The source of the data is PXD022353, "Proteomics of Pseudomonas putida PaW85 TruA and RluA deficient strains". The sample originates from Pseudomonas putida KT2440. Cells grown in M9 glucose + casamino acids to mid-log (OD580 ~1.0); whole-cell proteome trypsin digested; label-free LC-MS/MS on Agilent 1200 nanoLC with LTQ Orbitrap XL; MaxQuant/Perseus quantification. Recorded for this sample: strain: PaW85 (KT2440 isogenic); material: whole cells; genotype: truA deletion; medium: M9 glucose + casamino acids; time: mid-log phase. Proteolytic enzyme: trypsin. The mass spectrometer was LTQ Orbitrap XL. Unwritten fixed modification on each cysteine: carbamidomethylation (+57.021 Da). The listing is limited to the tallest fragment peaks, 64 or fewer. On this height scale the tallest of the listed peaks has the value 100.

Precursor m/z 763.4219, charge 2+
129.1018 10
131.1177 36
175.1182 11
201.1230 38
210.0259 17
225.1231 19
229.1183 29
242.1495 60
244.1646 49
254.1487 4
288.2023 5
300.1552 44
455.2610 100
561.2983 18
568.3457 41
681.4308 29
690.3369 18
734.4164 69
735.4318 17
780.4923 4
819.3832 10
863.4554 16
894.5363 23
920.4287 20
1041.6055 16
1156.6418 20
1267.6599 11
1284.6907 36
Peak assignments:
ion	m/z
y2	244.16
y4	455.26
y5	568.35
y6	681.43
y7	780.49
y8	894.54
y9	1041.61
y10	1156.64
y11	1284.69
b2	242.15
y1-H2O	129.10
y11-NH3	1267.66
b2-NH3	225.12
Assignment: LQQDFNVILPNPK
Estimated probability: 99%
Molecular formula: C70H112N18O20 | Theoretical neutral mass: 1524.8300 Da | Error: -0.5 ppm | Share of listed intensity explained: 54% | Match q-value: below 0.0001 | Species: Pseudomonas putida | Measured neutral mass: 1524.829 Da | Residues whose order the peaks leave open: L1-Q2, P10-N11, P12-K13